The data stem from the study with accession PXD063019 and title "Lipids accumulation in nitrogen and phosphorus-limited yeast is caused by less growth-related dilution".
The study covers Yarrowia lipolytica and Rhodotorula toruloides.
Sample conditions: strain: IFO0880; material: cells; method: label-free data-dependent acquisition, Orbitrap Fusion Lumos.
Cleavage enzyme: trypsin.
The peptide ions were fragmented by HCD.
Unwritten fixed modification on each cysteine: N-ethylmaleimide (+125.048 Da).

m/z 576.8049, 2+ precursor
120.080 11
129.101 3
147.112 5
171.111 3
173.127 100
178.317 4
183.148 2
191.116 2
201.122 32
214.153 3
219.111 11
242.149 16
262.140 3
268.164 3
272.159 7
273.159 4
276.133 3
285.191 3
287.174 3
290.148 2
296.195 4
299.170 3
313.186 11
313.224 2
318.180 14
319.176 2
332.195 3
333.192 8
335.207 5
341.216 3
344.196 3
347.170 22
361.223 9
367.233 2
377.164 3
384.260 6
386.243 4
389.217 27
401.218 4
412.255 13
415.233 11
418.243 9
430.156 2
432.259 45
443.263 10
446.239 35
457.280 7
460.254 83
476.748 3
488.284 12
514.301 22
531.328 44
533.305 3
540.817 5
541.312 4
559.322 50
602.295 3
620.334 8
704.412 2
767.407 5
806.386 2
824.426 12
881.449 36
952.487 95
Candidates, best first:
  SIAGGFSSLWK (0.99)
Monoisotopic mass: 1151.5975 Da
Precursor mass error: -2.0 ppm
Explained intensity: 40%
Cleavages seen: 8 of 10
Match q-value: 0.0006
Measured neutral mass: 1151.595 Da
Stretches of unproven order: S1-I2, S8-L9
Fragment matches:
120.080 11 imm(F)
129.101 3 y1-H2O
147.112 5 y1
171.111 3 ?
173.127 100 a2
178.317 4 ?
183.148 2 ?
191.116 2 ?
201.122 32 b2
214.153 3 ?
219.111 11 ?
242.149 16 IAG internal
262.140 3 ?
268.164 3 ?
272.159 7 b3
273.159 4 ?
276.133 3 ?
285.191 3 ?
287.174 3 ?
290.148 2 ?
296.195 4 ?
299.170 3 IAGG internal
313.186 11 ?
313.224 2 ?
318.180 14 ?
319.176 2 ?
332.195 3 ?
333.192 8 y2
335.207 5 ?
341.216 3 ?
344.196 3 ?
347.170 22 ?
361.223 9 ?
367.233 2 ?
377.164 3 ?
384.260 6 ?
386.243 4 ?
389.217 27 ?
401.218 4 ?
412.255 13 ?
415.233 11 ?
418.243 9 ?
430.156 2 ?
432.259 45 ?
443.263 10 ?
446.239 35 ?
457.280 7 ?
460.254 83 ?
476.748 3 y9 2+
488.284 12 ?
514.301 22 ?
531.328 44 ?
533.305 3 y4
540.817 5 ?
541.312 4 ?
559.322 50 ?
602.295 3 b7-H2O
620.334 8 y5
704.412 2 ?
767.407 5 y6
806.386 2 ?
824.426 12 y7
881.449 36 y8
952.487 95 y9